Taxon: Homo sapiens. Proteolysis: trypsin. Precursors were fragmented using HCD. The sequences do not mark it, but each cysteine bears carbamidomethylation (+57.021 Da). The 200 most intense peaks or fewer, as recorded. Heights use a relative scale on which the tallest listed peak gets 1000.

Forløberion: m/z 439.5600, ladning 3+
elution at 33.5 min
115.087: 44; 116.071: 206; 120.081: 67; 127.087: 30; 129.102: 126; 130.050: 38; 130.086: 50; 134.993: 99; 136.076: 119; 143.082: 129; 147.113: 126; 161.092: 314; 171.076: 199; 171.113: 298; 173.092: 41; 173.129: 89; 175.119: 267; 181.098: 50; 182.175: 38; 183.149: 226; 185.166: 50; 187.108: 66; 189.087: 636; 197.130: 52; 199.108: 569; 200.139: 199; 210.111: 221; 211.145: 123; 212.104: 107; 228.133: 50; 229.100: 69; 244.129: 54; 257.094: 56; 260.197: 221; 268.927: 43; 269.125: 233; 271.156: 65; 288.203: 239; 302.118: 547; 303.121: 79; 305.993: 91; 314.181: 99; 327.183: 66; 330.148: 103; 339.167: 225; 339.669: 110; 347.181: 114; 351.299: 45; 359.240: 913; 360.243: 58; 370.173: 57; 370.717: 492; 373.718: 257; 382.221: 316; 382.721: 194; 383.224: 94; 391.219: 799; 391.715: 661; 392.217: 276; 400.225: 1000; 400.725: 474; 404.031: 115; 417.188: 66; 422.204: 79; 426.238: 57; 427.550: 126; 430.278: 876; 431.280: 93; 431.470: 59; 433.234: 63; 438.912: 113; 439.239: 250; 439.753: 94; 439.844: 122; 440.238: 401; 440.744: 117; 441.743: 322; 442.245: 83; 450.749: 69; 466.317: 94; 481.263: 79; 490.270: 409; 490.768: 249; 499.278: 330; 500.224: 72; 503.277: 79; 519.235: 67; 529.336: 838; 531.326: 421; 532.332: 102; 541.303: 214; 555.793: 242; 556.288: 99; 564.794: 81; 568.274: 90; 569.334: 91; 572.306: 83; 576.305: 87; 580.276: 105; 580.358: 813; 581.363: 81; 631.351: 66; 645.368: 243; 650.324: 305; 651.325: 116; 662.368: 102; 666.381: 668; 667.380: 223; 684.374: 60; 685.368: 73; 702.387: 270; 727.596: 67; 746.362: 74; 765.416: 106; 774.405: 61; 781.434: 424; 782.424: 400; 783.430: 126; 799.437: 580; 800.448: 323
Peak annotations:
175.12 y_1
288.20 y_2
359.24 y_3
430.28 y_4
531.33 y_5
645.37 y_6
702.39 y_7
799.44 y_8
400.23 y_8++
450.75 y_9++
499.28 y_10++
564.79 y_11++
189.09 b_2
314.18 y_6-H2O++
684.37 y_7-H2O
685.37 y_7-NH3
781.43 y_8-H2O
782.42 y_8-NH3
391.22 y_8-H2O++
391.72 y_8-NH3++
441.74 y_9-H2O++
490.27 y_10-H2O++
555.79 y_11-H2O++
171.08 b_2-H2O
302.12 b_3-H2O
161.09 a_2
115.09 int AA-CO
143.08 int AA
171.11 int PT-CO
173.09 int TA
181.10 int PT-H2O
199.11 int PT
229.10 int MP
244.13 int TAA
269.13 int PGN
330.15 int TMP
370.17 int TPGN
568.27 int PTPGNT
303.12 b_3-H2O M+1
360.24 y_3 M+1
392.22 y_8-NH3++ M+1
400.73 y_8++ M+1
431.28 y_4 M+1
442.25 y_9-H2O++ M+1
490.77 y_10-H2O++ M+1
532.33 y_5 M+1
783.43 y_8-NH3 M+1
First choice: STMPTPGNTAALR
Certainty: 99%
Modifications: none | Chemical formula: C54H93N17O19S | Error: +2.1 ppm | Organism: Homo sapiens | Measured neutral mass: 1315.658 Da | Order not fixed by the main ion series: S1-T2